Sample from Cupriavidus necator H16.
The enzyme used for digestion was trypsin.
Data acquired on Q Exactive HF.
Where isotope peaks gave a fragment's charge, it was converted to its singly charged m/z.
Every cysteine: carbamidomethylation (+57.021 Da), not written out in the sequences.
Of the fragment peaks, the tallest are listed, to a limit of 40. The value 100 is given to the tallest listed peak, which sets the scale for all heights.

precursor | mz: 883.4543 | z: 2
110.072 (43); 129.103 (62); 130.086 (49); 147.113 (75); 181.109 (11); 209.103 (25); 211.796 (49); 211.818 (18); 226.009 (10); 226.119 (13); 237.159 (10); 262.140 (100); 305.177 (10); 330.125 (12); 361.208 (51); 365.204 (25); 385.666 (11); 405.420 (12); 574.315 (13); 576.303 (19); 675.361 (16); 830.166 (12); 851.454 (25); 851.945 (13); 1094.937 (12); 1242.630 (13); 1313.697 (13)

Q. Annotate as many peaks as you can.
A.
- y_1, 147.113
- y_2, 262.140
- y_3, 361.208
- y_6, 574.315
- y_7, 675.361
- b_2, 209.103
- b_3, 365.204
- b_5, 576.303
- y_1-H2O, 129.103
- y_1-NH3, 130.086
- b_13-CH4SO, 1242.630
- a_2, 181.109
- precursor-CH4SO²⁺, 851.454
- imm(H), 110.072

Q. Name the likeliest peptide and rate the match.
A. HARPNPM(ox)LGTTGGVVDK
Conf.: 99%

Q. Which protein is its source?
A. Large ribosomal subunit protein uL24 (rplX, Q0K630), residues 43 to 59.

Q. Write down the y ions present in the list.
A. y1, y2, y3, y6 and y7.

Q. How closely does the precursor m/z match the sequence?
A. Against the calculated m/z of 883.4543, the error is 0.0 ppm.